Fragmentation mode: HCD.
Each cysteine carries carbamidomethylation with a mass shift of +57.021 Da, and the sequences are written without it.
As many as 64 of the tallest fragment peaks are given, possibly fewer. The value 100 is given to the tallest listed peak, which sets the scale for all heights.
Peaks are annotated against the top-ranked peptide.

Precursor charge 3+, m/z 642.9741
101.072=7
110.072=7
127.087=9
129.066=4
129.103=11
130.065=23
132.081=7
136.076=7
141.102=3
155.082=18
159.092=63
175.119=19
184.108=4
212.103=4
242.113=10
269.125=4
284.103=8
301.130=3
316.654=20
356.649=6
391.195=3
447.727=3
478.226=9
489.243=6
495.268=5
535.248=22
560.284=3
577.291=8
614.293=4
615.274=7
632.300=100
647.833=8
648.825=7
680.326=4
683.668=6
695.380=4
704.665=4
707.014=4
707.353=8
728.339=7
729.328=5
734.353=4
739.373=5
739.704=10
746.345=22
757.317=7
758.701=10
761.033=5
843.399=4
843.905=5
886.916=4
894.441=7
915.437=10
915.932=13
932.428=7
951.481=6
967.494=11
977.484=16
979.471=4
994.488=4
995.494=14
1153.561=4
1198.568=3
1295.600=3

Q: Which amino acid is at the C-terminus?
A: Residue: arginine (R).

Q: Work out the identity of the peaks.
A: y(1) 175.119; y(3) 391.195; y(4) 478.226; y(5) 535.248; y(6) 632.300; y(6) 2+ 316.654; y(7) 746.345; y(8) 932.428; y(16) 2+ 843.399; y(17) 2+ 886.916; y(18) 2+ 915.437; b(2) 155.082; b(3) 242.113; b(5) 495.268; b(10) 894.441; b(10) 2+ 447.727; b(11) 995.494; b(13) 1295.600; y(6)-H2O 614.293; y(6)-NH3 615.274; y(7)-H2O 728.339; b(11)-H2O 977.484; b(11)-H2O 2+ 489.243; a(2) 127.087; a(11) 967.494; int. NP-CO 184.108; int. NP 212.103; int. NPG 269.125; int. WN 301.130; Imm-W 159.092; y(16) 2+ isotope 843.905; y(18) 2+ isotope 915.932

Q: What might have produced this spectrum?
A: {"PGSPRPGSTGTWNPGSSER": "confident"}

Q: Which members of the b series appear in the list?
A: b2, b3, b5, b10, b11 and b13.

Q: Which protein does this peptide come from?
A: Fibrinogen alpha chain (FGA, P02671), residues 349 to 367.